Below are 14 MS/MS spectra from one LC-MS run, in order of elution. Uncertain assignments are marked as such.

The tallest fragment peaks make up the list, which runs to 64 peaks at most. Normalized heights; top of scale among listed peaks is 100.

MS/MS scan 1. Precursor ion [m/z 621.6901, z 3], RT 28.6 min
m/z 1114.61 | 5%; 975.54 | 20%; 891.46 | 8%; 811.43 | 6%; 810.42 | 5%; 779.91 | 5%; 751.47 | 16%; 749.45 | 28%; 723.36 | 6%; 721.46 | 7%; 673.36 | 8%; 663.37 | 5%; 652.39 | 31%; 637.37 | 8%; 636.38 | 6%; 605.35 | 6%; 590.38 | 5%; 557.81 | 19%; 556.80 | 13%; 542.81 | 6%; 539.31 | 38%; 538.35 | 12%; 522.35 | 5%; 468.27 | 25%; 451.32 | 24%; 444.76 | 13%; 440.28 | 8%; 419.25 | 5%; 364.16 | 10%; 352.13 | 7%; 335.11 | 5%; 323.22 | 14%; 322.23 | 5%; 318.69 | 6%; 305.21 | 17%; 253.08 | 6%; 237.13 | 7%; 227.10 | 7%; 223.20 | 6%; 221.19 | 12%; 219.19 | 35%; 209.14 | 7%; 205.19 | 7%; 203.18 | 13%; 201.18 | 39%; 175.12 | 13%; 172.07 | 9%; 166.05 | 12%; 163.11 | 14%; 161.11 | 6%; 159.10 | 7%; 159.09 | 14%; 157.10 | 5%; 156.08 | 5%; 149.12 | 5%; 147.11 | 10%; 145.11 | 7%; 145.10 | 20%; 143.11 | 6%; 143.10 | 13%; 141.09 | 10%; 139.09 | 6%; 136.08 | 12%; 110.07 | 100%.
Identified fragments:
- y1 +K(+304.21), 451.32
- y2 +S, 538.35
- y3 +N, 652.39
- y4 +V, 751.47
- y5(2+) +H, 444.76
- y7 +PE, 1114.61
- y7(2+), 557.81
- b1 +(+304.21)-Y, 468.27
- b2 +A, 539.31
- b4 +PL, 749.45
- b6 +PE, 975.54
- b7(2+) +H, 556.80
- y8-H2O(2+), 605.35
- a1, 440.28
- internal HV-CO, 209.14
- internal PE, 227.10
- internal HV, 237.13
- internal PEH, 364.16
- internal PLPEHV, 673.36
- Imm-H, 110.07
- Imm-Y, 136.08
What it could be: {"(+304.21)-YAPLPEHVNSK(+304.21)": "99%"}
Monoisotopic mass: 1862.0512 Da | Bonds covered: 8 of 10 | Source protein: Prolyl endopeptidase (C7M84_022428, A0A423U6S1) | Observed mass: 1862.048 Da

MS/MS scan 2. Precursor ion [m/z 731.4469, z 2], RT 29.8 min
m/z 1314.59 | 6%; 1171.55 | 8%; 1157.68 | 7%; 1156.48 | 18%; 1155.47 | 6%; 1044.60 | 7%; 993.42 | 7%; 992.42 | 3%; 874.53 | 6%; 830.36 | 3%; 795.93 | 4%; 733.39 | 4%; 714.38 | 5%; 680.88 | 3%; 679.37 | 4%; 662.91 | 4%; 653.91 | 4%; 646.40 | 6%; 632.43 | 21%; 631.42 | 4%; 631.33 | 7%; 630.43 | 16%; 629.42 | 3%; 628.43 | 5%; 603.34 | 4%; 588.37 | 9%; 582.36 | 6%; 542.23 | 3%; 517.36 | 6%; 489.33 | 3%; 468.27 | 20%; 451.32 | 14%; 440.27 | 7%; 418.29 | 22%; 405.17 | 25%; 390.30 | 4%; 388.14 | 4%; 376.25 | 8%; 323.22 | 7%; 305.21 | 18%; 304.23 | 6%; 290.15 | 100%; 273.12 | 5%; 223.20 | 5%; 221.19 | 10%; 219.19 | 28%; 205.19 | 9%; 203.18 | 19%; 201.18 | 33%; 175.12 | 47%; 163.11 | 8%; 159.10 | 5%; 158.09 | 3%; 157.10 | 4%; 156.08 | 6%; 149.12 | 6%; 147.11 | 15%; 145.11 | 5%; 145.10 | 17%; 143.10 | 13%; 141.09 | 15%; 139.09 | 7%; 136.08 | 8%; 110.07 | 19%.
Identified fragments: none
What it could be: unknown
Observed mass: 1460.879 Da

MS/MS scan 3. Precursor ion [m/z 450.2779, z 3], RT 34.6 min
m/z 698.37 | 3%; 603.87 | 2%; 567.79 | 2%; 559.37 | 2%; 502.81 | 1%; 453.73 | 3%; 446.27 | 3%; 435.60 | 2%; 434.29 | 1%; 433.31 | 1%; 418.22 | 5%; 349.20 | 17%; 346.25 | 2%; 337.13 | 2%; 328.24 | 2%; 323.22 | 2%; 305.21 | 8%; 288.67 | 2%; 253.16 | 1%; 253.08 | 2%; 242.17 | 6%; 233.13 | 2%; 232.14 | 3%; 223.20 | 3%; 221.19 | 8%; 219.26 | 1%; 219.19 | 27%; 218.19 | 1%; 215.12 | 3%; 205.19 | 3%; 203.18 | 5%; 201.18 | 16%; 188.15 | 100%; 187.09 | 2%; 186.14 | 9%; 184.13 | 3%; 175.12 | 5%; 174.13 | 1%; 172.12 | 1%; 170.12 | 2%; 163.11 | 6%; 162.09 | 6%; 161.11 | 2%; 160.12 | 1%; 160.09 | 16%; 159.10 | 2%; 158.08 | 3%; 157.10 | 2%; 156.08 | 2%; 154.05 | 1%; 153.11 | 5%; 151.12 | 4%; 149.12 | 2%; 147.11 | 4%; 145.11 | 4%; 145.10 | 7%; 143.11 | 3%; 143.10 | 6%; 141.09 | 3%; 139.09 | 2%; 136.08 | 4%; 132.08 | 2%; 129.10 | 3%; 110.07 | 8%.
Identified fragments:
- y1 +R, 175.12
- y4 +TLG, 446.27
- b2(2+) +(+304.21)-RD, 288.67
- b6(2+), 502.81
What it could be: {"(+304.21)-RDTLLTLGR": "70%"}
Observed mass: 1347.812 Da

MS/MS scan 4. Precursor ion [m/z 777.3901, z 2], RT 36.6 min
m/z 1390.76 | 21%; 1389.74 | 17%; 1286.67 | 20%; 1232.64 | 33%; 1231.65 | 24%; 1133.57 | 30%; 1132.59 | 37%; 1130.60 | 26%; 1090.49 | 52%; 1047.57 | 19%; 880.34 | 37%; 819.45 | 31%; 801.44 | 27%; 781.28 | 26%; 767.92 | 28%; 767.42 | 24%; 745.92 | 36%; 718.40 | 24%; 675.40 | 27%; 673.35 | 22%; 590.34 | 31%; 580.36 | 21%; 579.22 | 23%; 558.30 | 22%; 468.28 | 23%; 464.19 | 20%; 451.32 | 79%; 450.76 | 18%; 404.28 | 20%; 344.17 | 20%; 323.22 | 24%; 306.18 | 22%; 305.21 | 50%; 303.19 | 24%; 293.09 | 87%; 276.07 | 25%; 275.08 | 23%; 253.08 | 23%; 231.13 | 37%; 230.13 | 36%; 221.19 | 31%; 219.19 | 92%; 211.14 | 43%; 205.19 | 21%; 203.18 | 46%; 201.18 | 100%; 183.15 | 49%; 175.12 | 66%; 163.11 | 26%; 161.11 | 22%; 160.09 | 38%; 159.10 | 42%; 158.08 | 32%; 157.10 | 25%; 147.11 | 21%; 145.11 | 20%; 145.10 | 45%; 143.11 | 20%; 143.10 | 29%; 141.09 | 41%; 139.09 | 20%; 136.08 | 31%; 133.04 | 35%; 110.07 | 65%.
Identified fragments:
- y2 +C(+57.02)N, 293.09
- b3 +(+304.21)-GLD, 590.34
- b5 +GA, 718.40
- b6 +T, 819.45
- b8 +VE, 1047.57
- y2-H2O, 275.08
- y2-NH3, 276.07
- b6-H2O, 801.44
- b9-H2O, 1130.60
- Imm-C(cam), 133.04
What it could be: {"(+304.21)-GLDGATVETIC(+57.02)N": "80%"}
Observed mass: 1552.766 Da

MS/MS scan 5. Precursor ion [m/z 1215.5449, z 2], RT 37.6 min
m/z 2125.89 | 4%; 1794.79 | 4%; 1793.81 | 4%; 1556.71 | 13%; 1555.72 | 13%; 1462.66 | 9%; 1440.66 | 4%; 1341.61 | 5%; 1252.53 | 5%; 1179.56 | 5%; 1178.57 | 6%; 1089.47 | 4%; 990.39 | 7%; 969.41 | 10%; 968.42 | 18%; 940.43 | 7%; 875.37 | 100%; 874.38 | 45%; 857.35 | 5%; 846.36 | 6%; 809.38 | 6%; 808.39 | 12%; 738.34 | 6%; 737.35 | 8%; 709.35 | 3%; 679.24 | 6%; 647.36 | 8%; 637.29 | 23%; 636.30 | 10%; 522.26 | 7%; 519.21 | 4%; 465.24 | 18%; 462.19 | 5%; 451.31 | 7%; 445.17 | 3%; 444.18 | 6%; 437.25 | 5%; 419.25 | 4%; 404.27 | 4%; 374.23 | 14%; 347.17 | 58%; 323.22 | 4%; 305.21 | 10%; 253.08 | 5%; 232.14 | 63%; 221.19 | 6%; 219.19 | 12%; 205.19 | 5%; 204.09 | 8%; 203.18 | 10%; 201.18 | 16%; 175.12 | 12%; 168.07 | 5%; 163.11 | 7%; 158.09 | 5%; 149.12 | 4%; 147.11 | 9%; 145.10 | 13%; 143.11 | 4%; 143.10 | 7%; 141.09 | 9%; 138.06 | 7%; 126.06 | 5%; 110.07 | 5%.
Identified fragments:
- y1 +R, 175.12
- y2 +G, 232.14
- y3 +D, 347.17
- y4 +N(+0.98), 462.19
- y5 +G, 519.21
- y6 +C(+57.02), 679.24
- y8 +PV, 875.37
- y9 +D, 990.39
- y10 +V, 1089.47
- y11 +Y, 1252.53
- y13 +PL, 1462.66
- y16 +TAC(+57.02), 1794.79
- b1 +(+304.21)-C(+57.02), 465.24
- b2 +G, 522.26
- b3 +N, 636.30
- b4 +T, 737.35
- b5 +A, 808.39
- b6 +C(+57.02), 968.42
- b8 +PL, 1178.57
- b9 +Y, 1341.61
- b11 +VD, 1555.72
- y1-NH3, 158.09
- y4-H2O, 444.18
- y4-NH3, 445.17
- y8-H2O, 857.35
- a1, 437.25
- a6, 940.43
What it could be: {"(+304.21)-C(+57.02)GNTAC(+57.02)PLYVDPVC(+57.02)GN(+0.98)DGR": "99%"}
Monoisotopic mass: 2429.0717 Da | Bonds covered: 16 of 18 | Source protein: KPI2 (I3RMR8) | Observed mass: 2429.075 Da

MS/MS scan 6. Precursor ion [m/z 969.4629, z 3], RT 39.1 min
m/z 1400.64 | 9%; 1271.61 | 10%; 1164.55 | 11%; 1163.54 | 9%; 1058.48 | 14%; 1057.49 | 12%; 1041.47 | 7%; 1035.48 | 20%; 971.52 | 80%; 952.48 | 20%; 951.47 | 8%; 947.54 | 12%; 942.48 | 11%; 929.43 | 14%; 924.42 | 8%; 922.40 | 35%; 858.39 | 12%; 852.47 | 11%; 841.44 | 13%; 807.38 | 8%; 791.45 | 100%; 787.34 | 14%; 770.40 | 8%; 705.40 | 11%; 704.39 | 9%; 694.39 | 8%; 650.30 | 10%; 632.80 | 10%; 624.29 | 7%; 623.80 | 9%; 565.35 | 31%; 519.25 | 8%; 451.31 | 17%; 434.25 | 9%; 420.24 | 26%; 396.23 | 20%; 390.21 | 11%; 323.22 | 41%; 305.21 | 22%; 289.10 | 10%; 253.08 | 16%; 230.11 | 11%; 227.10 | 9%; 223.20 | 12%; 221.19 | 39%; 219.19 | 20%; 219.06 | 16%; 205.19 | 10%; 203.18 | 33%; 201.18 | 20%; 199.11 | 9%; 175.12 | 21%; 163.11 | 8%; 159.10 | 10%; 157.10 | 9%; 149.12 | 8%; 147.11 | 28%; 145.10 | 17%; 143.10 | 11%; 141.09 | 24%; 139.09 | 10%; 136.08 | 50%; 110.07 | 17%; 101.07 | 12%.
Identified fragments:
- y1 +R, 175.12
- y3 +SQ, 390.21
- y4 +E, 519.25
- y5 +M, 650.30
- y6 +H, 787.34
- y7 +A, 858.39
- y8 +A, 929.43
- y9 +Q, 1057.49
- b1 +(+304.21)-D, 420.24
- b5, 807.38
- b6 +D, 922.40
- b7 +L, 1035.48
- b8 +Q, 1163.54
- Imm-Q, 101.07
- Imm-H, 110.07
- b8 iso1, 1164.55
What it could be: {"(+304.21)-DGTNDDLQTQLENVQAAHMESQR at M+2": "85%", "(+304.21)-DGTNDDLQTQLEN(+0.98)VQAAHMESQR at M+1": "10%"}
A deamidated peptide is hard to tell from a heavier isotope of the unmodified one.
Monoisotopic mass: 2903.3622 Da | Bonds covered: 13 of 22 | Source protein: Putative golgin subfamily A member 2-like (C7M84_002293, A0A423TRB3) | Observed mass: 2905.367 Da (M+2 peak)

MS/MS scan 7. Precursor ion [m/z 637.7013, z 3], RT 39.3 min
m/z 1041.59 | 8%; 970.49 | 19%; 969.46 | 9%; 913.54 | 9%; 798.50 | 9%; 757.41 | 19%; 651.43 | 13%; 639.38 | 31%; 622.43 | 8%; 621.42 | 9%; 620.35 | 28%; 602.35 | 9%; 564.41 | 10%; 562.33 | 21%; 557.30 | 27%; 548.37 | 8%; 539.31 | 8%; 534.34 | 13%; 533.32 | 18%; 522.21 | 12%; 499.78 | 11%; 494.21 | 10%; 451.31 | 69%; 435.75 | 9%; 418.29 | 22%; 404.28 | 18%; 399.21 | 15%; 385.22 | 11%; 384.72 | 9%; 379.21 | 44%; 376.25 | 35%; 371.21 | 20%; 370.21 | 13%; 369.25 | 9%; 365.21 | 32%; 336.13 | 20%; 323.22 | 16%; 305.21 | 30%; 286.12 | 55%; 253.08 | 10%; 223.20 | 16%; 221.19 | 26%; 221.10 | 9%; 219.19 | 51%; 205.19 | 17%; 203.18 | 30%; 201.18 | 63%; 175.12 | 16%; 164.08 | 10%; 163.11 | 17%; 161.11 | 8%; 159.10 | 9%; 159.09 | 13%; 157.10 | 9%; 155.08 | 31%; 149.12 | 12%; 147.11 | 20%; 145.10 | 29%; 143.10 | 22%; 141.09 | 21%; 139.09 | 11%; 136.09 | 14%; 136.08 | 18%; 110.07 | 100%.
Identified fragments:
- y1 +K(+304.21), 451.31
- y2 +L, 564.41
- y3 +S, 651.43
- y4 +F, 798.50
- y5 +D, 913.54
- y6 +Q, 1041.59
- b1 +(+304.21)-V, 404.28
- b2 +E, 533.32
- b3 +S, 620.35
- b4 +H, 757.41
- b4(2+), 379.21
- b5(2+) +I, 435.75
- b6(2+) +Q, 499.78
- b7(2+) +D, 557.30
- b3-H2O, 602.35
- b4-H2O(2+), 370.21
- Imm-H, 110.07
What it could be: {"(+304.21)-VESHIQDFSLK(+304.21)": "99%"}
Monoisotopic mass: 1910.0723 Da | Bonds covered: 10 of 10 | Source protein: Dolichyl-diphosphooligosaccharide--protein glycosyltransferase subunit 1 (C7M84_024980, A0A3R7MHH3) | Observed mass: 1910.082 Da

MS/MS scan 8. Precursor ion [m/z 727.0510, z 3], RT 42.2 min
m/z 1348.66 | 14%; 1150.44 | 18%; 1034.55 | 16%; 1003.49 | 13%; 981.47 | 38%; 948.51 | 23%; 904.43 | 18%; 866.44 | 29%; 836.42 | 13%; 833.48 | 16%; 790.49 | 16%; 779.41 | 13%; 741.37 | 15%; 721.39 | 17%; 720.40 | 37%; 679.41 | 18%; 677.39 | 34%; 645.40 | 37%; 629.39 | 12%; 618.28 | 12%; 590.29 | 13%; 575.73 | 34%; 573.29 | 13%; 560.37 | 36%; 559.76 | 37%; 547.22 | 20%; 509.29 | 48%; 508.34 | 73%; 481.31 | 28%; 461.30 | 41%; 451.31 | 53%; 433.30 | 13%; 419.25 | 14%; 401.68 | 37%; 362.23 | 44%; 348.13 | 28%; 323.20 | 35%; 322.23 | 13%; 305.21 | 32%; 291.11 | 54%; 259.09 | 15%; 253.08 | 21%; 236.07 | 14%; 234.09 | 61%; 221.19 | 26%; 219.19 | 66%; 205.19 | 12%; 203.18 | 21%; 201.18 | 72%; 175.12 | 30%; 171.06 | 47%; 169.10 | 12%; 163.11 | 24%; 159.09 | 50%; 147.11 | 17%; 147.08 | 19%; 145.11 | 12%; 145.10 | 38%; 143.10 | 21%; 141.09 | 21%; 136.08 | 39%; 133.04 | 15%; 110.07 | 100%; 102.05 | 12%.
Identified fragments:
- y1 +K(+304.21), 451.31
- y2 +G, 508.34
- y3 +H, 645.40
- y3(2+), 323.20
- y7(2+), 573.29
- b1 +(+304.21)-G, 362.23
- b2 +F, 509.29
- b4 +PA, 677.39
- b5 +I, 790.49
- b7 +ED, 1034.55
- b10 +AEN, 1348.66
- a2, 481.31
- Imm-E, 102.05
- Imm-H, 110.07
- Imm-W, 159.09
- tag ion, 305.21
What it could be: {"(+304.21)-GFPAIEDAENWHGK(+304.21)": "99%"}
Monoisotopic mass: 2178.1319 Da | Bonds covered: 9 of 13 | Source protein: transketolase (C7M84_021151, A0A423SA92) | Observed mass: 2178.131 Da

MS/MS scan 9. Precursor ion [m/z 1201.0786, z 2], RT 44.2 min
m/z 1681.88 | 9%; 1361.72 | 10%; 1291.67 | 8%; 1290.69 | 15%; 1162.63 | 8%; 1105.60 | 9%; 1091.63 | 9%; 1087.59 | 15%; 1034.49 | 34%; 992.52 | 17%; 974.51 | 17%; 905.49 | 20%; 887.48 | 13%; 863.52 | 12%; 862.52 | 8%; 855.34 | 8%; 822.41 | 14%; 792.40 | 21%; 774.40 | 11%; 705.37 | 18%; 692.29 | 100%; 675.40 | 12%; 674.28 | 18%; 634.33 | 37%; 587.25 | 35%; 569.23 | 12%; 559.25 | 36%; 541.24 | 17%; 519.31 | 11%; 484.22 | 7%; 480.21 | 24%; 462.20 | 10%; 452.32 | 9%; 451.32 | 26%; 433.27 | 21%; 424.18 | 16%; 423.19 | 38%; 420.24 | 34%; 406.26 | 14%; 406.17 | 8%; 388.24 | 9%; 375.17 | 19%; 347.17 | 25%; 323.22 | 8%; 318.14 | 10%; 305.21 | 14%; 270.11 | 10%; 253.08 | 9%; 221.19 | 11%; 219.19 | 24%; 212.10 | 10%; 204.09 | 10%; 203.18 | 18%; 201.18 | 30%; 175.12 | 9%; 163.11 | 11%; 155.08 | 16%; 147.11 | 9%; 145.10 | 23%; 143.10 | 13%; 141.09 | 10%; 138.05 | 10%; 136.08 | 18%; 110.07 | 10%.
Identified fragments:
- y4, 423.19
- y5 +G, 480.21
- y7 +PD, 692.29
- y8 +Y, 855.34
- b1 +(+304.21)-D, 420.24
- b2 +V, 519.31
- b3 +D, 634.33
- b4 +A, 705.37
- b5 +S, 792.40
- b6 +L, 905.49
- b7 +S, 992.52
- b8 +L, 1105.60
- b9 +G, 1162.63
- b10 +Q, 1290.69
- b11 +A, 1361.72
- y5-H2O, 462.20
- y7-H2O, 674.28
- b5-H2O, 774.40
- b6-H2O, 887.48
- b7-H2O, 974.51
- b8-H2O, 1087.59
- internal GP, 155.08
- internal GPG, 212.10
- internal PDG, 270.11
- internal GYP, 318.14
- internal GPGY, 375.17
- internal PDGPG, 424.18
- internal PDGPGY, 587.25
- Imm-Y, 136.08
What it could be: {"(+304.21)-DVDASLSLGQAQGYPDGPGYS": "99%"}
Monoisotopic mass: 2400.1388 Da | Bonds covered: 15 of 20 | Source protein: EGF-like domain-containing protein (C7M84_016832, A0A3R7QEV9) | Observed mass: 2400.143 Da

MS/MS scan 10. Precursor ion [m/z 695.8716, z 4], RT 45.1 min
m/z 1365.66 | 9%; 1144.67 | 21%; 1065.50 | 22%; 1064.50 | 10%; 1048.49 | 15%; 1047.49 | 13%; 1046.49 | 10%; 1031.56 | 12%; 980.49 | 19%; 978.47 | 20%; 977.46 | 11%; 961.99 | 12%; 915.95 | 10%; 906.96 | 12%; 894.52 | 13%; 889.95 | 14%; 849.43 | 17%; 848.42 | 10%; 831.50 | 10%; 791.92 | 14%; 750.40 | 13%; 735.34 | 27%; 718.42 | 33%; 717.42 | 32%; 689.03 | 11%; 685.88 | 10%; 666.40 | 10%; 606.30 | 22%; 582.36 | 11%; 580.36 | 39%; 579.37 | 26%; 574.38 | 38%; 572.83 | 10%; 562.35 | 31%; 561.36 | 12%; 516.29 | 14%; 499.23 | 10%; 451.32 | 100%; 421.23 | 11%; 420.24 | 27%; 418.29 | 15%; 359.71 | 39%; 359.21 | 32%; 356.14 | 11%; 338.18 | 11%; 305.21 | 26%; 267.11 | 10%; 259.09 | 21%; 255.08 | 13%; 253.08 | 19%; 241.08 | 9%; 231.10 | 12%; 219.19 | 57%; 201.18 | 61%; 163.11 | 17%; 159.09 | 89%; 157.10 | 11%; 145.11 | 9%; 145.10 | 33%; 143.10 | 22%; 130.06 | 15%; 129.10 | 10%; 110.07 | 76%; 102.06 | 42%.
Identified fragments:
- y1 +K(+304.21), 451.32
- y2 +Q, 579.37
- b3 +(+304.21)-TLF, 666.40
- b5 +VE, 894.52
- b6 +H, 1031.56
- b6(2+), 516.29
- b7 +L, 1144.67
- b7(2+), 572.83
- b9(2+) +PE, 685.88
- b10(2+) +E, 750.40
- b13(2+) +TTE, 915.95
- b14(2+) +E, 980.49
- y2-NH3, 562.35
- b11-H2O(2+), 791.92
- b13-H2O(2+), 906.96
- internal PEE, 356.14
- Imm-E, 102.06
- Imm-H, 110.07
- tag ion, 305.21
What it could be: {"(+304.21)-TLFVEHLPEETTEEELQK(+304.21)": "98%"}
Monoisotopic mass: 2779.4741 Da | Bonds covered: 10 of 17 | Source protein: RRM domain-containing protein (C7M84_010174, A0A423T5K8) | Observed mass: 2779.457 Da

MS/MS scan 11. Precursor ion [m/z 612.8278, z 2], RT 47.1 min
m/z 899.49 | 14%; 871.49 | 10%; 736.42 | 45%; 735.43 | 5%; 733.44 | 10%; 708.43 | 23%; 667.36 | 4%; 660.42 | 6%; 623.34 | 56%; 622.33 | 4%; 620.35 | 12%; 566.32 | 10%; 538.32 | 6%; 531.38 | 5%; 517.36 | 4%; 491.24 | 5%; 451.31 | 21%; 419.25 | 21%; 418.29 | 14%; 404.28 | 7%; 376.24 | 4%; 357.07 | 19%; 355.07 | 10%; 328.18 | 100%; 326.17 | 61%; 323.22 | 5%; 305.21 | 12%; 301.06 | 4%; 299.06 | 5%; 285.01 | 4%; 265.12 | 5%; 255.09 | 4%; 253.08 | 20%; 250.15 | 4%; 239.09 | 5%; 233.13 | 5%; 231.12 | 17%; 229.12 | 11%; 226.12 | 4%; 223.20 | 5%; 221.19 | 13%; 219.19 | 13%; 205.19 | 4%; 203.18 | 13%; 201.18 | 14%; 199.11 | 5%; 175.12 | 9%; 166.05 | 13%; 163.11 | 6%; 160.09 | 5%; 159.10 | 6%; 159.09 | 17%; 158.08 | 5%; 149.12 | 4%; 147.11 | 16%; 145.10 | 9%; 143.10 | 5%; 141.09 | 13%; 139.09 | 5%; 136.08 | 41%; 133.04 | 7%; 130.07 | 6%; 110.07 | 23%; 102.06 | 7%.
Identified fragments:
- y1 +R, 175.12
- b1 +(+304.21)-L, 418.29
- b2 +I, 531.38
- b3 +E, 660.42
- Imm-E, 102.06
What it could be: {"(+304.21)-LIEENM(+15.99)R": "30%"}
Observed mass: 1223.641 Da

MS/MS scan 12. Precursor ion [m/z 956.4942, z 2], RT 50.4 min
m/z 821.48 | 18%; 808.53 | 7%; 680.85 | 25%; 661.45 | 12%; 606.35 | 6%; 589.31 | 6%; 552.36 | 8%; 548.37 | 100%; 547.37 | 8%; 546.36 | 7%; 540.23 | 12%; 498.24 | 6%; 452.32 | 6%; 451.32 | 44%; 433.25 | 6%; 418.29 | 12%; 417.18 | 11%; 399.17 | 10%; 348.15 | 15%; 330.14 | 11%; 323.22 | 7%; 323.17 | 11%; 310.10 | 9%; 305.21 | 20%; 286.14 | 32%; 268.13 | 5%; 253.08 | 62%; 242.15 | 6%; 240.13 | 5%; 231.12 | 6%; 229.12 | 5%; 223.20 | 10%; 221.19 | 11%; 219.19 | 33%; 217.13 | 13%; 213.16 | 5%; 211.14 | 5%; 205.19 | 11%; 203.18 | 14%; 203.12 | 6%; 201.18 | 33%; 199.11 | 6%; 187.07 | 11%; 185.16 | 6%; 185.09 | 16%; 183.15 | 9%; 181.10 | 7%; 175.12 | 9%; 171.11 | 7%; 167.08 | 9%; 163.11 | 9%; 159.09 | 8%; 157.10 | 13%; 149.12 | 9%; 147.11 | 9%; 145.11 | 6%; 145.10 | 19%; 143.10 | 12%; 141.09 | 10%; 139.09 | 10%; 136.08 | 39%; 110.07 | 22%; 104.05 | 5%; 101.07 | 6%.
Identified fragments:
- y1 +K(+304.21), 451.32
- y2 +P, 548.37
- y3 +L, 661.45
- y4 +F, 808.53
- b2 +EG, 187.07
- b3 +V, 286.14
- b4 +M, 417.18
- b3-H2O, 268.13
- b4-H2O, 399.17
- b5-H2O, 498.24
- Imm-M, 104.05
What it could be: {"EGVMVAEC(+57.02)DLFLPK(+304.21)": "99%"}
Monoisotopic mass: 1910.9789 Da | Bonds covered: 7 of 13 | Source protein: S10e ribosomal protein (C7M84_000356, A0A423TWT2) | Observed mass: 1910.974 Da

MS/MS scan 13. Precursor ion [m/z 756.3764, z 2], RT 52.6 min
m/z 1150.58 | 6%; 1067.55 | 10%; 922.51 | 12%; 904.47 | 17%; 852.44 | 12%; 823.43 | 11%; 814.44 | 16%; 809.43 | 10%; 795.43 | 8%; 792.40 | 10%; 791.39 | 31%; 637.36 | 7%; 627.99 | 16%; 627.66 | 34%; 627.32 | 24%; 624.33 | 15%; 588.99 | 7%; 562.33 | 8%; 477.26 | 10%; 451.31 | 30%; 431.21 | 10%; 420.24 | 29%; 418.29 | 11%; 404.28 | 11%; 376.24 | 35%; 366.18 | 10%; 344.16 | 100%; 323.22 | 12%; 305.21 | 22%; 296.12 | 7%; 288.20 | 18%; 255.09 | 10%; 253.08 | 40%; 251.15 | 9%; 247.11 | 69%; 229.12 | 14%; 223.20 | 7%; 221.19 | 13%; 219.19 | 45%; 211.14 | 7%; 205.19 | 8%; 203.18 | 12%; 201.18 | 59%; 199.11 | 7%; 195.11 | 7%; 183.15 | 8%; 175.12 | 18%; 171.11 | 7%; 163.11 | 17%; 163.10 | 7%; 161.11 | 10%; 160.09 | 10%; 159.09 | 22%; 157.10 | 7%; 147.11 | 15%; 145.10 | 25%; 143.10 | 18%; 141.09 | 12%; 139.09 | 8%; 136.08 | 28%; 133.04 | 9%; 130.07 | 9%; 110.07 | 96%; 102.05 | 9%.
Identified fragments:
- y2 +PM, 247.11
- y3 +P, 344.16
- b1 +(+304.21)-A, 376.24
- b2 +W, 562.33
- b4 +ND, 791.39
- b5 +L, 904.47
- b6 +Y, 1067.55
- b7-H2O, 1150.58
- Imm-Y, 136.08
- Imm-W, 159.09
What it could be: {"(+304.21)-AWNDLYTPPM": "99%"}
Monoisotopic mass: 1510.7433 Da | Bonds covered: 7 of 9 | Observed mass: 1510.738 Da

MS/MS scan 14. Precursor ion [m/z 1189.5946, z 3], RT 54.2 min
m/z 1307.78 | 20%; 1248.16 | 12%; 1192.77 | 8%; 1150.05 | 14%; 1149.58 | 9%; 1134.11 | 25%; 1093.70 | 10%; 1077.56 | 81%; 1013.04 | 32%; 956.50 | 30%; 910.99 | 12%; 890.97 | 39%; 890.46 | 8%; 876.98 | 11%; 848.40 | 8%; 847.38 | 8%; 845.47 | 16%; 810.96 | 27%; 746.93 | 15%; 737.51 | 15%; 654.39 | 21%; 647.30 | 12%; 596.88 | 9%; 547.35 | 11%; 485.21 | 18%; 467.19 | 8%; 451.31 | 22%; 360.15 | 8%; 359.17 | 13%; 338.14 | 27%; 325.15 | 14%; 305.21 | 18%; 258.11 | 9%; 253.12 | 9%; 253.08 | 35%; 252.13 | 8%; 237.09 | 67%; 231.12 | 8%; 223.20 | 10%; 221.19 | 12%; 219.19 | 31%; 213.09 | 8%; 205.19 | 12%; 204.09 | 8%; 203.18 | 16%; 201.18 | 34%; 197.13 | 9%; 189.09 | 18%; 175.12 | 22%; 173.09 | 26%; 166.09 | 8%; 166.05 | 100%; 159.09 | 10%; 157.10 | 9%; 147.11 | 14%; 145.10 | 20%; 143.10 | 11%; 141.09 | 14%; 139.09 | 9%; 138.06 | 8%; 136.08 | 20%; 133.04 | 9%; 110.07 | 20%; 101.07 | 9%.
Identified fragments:
- y1 +M(+15.99), 166.05
- y2 +A, 237.09
- y3 +T, 338.14
- y4 +F, 485.21
- b1 +(+304.21)-K(+304.21), 737.51
- b4(2+) +QVE, 547.35
- b5 +V, 1192.77
- b5(2+), 596.88
- b6 +D, 1307.78
- b6(2+), 654.39
- b8(2+) +GQ, 746.93
- b9(2+) +Q, 810.96
- b10(2+) +C(+57.02), 890.97
- b11(2+) +M, 956.50
- b12(2+) +L, 1013.04
- b13(2+) +E, 1077.56
- b14(2+) +I, 1134.11
- b16(2+) +LD, 1248.16
- y2-CH4SO, 173.09
- y4-H2O, 467.19
- internal EQ, 258.11
- Imm-Q, 101.07
- Imm-C(cam), 133.04
What it could be: {"(+304.21)-K(+304.21)QVEVDGQQC(+57.02)MLEILDTAGTEQFTAM(+15.99)": "99%"}
Monoisotopic mass: 3565.7564 Da | Bonds covered: 16 of 25 | Observed mass: 3565.762 Da

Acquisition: Sample organism: Penaeus vannamei. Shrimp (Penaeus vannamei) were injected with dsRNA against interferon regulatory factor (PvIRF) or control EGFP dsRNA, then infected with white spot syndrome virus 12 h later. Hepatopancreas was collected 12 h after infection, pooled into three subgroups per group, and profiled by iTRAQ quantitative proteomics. Experimental condition: material: hepatopancreas; treatment: white spot syndrome virus infection; time: 12 h post infection. Protease used: trypsin. Tandem mass spectra were obtained on Q Exactive HF.